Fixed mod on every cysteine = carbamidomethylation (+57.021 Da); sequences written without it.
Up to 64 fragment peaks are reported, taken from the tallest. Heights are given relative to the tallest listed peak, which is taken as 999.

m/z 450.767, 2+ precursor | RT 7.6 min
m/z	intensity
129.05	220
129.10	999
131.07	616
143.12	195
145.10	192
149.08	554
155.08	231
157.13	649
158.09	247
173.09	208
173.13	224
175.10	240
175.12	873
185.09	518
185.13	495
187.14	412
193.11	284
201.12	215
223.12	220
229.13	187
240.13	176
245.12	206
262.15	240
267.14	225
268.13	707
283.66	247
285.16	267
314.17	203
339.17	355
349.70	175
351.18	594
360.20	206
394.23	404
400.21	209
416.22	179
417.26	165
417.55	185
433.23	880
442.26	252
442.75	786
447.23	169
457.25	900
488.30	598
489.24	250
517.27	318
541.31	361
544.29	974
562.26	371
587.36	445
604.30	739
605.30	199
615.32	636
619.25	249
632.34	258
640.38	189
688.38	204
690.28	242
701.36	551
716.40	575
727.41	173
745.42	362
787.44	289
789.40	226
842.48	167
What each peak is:
175.12	y1
417.26	y3
488.30	y4
587.36	y5
716.40	y6
787.44	y7
394.23	y7²⁺
185.13	b2
314.17	b3
158.09	y1-NH3
349.70	y6-H2O²⁺
157.13	a2
Peptide: LAEVAKNR, 99%
Formula: C38H69N13O12 | Protein match: Inositol 1,4,5-trisphosphate-gated calcium channel ITPR2 (Itpr2, Q9Z329) | Protein positions: 1540-1547 | Protein's organism: Mus musculus | Specificity: one end was not made by the enzyme | Residues the ladder does not order: K6-N7

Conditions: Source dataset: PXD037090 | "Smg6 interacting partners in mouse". The biological source of the sample is Mus musculus. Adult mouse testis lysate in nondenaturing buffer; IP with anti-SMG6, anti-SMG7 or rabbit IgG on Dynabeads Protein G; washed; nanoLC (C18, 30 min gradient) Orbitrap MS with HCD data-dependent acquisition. Sample details: material: testis lysate; treatment: immunoprecipitation with anti-SMG7. Proteolytic enzyme: trypsin. Fragment spectra were generated by HCD and measured on LTQ Orbitrap Elite.